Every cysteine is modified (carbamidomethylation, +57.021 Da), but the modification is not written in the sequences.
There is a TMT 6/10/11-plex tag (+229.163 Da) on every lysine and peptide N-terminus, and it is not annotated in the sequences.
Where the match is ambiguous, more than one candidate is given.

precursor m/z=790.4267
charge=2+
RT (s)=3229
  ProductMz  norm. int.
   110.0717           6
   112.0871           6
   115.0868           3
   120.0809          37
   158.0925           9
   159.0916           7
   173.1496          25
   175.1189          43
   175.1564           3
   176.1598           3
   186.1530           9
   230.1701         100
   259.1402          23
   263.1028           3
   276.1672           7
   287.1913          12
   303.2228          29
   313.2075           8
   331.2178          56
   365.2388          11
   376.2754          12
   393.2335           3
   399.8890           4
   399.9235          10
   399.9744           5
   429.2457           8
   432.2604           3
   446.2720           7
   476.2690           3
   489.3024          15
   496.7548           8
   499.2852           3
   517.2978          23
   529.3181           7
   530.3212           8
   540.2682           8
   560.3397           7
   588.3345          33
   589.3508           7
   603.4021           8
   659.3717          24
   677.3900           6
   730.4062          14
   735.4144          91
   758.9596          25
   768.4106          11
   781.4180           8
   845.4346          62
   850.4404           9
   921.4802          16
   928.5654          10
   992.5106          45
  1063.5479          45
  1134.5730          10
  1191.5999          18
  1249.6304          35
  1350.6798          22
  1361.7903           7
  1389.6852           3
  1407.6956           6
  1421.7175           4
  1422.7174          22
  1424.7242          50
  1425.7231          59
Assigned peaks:
112.0871	immonium R-NH3
120.0809	immonium F
158.0925	y(1)-NH3
159.0916	immonium W
175.1189	y(1)
230.1701	intact tag
259.1402	y(2)-NH3
263.1028	internal DF
276.1672	y(2)
303.2228	a(1)
331.2178	b(1)
429.2457	y(4)-NH3
446.2720	y(4)
489.3024	a(2)
499.2852	b(2)-H2O
517.2978	b(2)
560.3397	a(3)
588.3345	b(3)
659.3717	b(4)
730.4062	b(5)
735.4144	y(7)
781.4180	precursor-H2O(2+)
845.4346	b(6)
850.4404	y(8)
921.4802	y(9)
992.5106	b(7)
1063.5479	b(8)
1134.5730	b(9)
1191.5999	b(10)
1249.6304	y(12)
Top hit: TWAAADFAAGITR
Confidence: 0.99
Mass error: +2.0 ppm | Share of listed intensity explained: 67% | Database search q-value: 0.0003 | Order not fixed by the main ion series: none

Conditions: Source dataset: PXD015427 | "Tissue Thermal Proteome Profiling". Sample: Rattus norvegicus. The protease used was trypsin. Spectra from Q Exactive, fragmentation method HCD.